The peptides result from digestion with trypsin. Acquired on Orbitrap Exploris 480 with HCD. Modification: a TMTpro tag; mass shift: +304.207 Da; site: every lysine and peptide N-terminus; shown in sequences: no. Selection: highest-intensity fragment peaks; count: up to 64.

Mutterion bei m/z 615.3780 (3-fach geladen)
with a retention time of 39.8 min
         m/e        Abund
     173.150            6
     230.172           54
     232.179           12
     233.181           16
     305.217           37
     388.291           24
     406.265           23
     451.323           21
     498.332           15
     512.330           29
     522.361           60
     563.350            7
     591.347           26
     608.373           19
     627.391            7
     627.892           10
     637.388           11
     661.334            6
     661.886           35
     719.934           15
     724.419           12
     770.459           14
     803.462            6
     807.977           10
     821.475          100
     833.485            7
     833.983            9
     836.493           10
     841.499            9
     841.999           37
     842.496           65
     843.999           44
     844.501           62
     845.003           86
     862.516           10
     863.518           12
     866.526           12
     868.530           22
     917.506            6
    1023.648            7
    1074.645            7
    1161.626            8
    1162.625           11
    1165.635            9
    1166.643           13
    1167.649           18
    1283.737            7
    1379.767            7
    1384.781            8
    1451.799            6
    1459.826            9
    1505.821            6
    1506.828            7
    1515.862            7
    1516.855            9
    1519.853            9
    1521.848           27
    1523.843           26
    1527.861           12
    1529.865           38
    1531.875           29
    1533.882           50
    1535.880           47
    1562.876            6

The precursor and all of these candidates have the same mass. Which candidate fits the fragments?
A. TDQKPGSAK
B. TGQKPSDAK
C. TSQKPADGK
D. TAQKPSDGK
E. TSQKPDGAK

Best fit: B
Counting the matched b and y ions gives 5 for A, 12 for B, 3 for C, 3 for D and 5 for E.

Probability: 0.99
Identified fragments: cleaved tag 305.217 | b1 406.265 | y1 451.323 | b4 2+ 512.330 | y2 522.361 | a3 563.350 | b3 591.347 | y6 2+ 627.391 | y6 2+ 13C 627.892 | y3 637.388 | b7 2+ 661.886 | y8 2+ 719.934 | y4 724.419 | y5-H2O 803.462 | y5 821.475 | b4 1023.648